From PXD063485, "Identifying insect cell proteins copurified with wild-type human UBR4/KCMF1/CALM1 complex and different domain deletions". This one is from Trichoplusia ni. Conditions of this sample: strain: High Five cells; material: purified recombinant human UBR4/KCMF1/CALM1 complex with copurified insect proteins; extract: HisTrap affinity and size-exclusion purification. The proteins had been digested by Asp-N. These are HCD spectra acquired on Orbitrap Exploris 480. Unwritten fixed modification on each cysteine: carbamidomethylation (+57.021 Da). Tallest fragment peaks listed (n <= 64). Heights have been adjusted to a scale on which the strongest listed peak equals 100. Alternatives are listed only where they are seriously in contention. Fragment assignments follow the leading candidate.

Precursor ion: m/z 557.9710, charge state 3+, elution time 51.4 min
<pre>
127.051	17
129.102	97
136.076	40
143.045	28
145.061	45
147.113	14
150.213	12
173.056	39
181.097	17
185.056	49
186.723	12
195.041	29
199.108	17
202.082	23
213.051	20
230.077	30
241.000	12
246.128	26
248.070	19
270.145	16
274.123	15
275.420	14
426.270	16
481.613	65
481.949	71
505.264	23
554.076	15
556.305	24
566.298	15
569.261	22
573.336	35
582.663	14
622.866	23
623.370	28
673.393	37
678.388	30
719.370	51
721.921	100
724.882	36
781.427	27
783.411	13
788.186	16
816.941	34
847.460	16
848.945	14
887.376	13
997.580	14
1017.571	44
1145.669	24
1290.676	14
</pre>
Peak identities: 556.305 is y4, 719.370 is y5, 847.460 is y6, 1017.571 is y8, 1145.669 is y9, 573.336 is y9²⁺, 622.866 is y10²⁺, 673.393 is y11²⁺, 721.921 is y12²⁺, 481.613 is y12³⁺, 230.077 is b2, 270.145 is y4-NH3²⁺, 213.051 is b2-NH3, 202.082 is a2, 426.270 is internal PTVK, 136.076 is Y immonium, 481.949 is y12³⁺ iso1, 623.370 is y10²⁺ iso1
Best candidate: DNPTVKGLKYHRLM
Estimated probability: 99%
Alternatives: -
Modified residues: none
Molecular formula: C74H122N22O20S
Theoretical neutral mass: 1670.8926 Da
Explained intensity: 47%
Cleavages seen: 8 of 13
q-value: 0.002
Organism: Trichoplusia ni